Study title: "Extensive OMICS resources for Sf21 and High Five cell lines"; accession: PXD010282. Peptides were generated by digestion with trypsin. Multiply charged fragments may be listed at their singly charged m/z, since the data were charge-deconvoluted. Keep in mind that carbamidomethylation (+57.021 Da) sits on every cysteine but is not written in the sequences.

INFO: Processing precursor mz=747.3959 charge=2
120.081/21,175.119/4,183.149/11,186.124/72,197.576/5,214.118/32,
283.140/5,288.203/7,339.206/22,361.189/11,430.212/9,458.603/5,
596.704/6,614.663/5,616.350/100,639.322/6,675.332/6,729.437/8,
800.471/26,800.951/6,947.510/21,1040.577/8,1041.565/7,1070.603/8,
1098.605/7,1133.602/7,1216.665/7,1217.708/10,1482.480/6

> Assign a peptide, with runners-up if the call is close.
NVFSVM[+15.9949]ALPLQMK
Confidence in the match: very likely, 95%

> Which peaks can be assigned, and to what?
616.35 is y5, 186.12 is a2, 214.12 is b2, 800.47 is y7, 339.21 is int PLQ, 947.51 is y8, 120.08 is immonium F, 361.19 is b3, 430.21 is b4-H2O, 729.44 is y6, 1133.60 is y10